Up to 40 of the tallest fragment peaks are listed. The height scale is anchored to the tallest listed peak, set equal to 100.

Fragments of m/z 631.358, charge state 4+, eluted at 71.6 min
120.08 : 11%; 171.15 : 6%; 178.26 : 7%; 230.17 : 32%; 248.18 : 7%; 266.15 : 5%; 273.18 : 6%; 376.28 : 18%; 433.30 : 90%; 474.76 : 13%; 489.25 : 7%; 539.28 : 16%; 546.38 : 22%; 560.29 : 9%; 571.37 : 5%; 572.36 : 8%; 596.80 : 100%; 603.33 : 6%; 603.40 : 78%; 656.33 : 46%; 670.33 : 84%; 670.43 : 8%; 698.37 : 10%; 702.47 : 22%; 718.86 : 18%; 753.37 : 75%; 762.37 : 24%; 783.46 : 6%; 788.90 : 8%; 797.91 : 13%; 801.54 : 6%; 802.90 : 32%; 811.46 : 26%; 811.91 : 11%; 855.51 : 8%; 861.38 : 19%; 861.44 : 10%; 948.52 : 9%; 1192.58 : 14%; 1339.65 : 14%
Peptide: [+229.1629]-TFYGLHEDFPSVVVVGLGK[+229.1629] (high)
PTMs: a TMT 6/10/11-plex tag on the N-terminus and a TMT 6/10/11-plex tag on K19
Monoisotopic mass: 2521.3986 Da
Matched intensity: 82%
Bond coverage: 15 of 18
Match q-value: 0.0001
Neutral mass: 2521.403 Da
Annotation: 596.80 is b8^2; 433.30 is y2; 670.33 is b9^2; 603.40 is y4; 753.37 is b11-H2O^2; 802.90 is b12-H2O^2; 230.17 is whole tag; 811.46 is b5; 762.37 is b11^2; 546.38 is y3; 702.47 is y5; 718.86 is b10^2; 376.28 is y1; 539.28 is b7^2; 1192.58 is b8; 1339.65 is b9; 474.76 is b6^2; 120.08 is immonium F; 811.91 is b12^2; 698.37 is b4; 861.44 is b13^2; 948.52 is b6; 783.46 is a5; 801.54 is y6

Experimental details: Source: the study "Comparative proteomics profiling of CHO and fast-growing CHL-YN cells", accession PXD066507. The sample is from Cricetulus griseus. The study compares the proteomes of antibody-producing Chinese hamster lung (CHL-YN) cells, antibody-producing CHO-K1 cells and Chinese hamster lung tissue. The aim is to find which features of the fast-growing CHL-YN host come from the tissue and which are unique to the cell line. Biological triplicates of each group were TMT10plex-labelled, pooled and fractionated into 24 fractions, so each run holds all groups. The sample: tmt channels: CHO-K1-IgG cells, CHL-YN-IgG cells, lung tissue (triplicates); fraction: 24. Enzymatic digestion was performed using trypsin. The instrument was Orbitrap Fusion Lumos, and the fragmentation method was HCD.